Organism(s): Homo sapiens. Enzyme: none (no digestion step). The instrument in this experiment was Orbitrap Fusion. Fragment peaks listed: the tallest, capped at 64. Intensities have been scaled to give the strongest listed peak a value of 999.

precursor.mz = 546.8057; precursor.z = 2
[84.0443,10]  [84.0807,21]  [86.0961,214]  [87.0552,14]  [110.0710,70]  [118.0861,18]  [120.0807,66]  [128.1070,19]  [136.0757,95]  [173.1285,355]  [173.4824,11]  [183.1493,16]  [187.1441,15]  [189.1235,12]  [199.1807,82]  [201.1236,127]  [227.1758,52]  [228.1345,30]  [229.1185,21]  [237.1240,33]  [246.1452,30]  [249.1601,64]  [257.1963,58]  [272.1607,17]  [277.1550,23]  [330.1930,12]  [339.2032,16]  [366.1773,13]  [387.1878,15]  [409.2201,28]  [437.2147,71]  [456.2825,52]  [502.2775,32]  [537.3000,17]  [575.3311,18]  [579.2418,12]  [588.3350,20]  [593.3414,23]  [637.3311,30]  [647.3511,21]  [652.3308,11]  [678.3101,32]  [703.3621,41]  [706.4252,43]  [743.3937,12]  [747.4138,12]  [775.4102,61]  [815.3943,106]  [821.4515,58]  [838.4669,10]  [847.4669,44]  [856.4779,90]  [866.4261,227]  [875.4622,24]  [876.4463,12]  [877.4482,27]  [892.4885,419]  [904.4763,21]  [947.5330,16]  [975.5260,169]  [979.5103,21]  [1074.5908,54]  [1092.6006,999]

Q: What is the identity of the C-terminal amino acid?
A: Valine, symbol V.

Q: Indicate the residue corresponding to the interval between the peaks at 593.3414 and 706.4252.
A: With a residue mass of 113.0841, leucine or isoleucine (L/I) matches the gap of 113.0838.

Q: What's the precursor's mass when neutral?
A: By the relation M = (m/z − 1.00728) × 2, M is 1091.597 Da.

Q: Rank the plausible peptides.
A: SIADIHPIQV
Assignment confidence: almost certain, 99%

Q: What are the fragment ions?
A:
1092.60 precursor+
892.49 y(8)+
173.13 a(2)+
86.10 imm L/I
975.53 b(9)+
201.12 b(2)+
437.21 int ADIH
110.07 imm H
821.45 y(7)+
456.28 y(4)+
847.47 b(8)+
706.43 y(6)+
246.15 y(2)+
637.33 b(6)+
228.13 y(2)-H2O+
875.46 y(8)-NH3+
593.34 y(5)+
229.12 y(2)-NH3+
118.09 y(1)+
272.16 b(3)+
339.20 int PIQ
947.53 a(9)+
387.19 b(4)+
366.18 int DIH
84.04 imm Q-NH3
Likely also present: LLYDDKGVGL, 2+, precursor 546.80. Ions: y(2)+ 189.12, b(2)+ 227.18, y(6)+ 588.34, y(7)+ 703.36, y(8)+ 866.43, b(8)+ 904.48, y(9)+ 979.51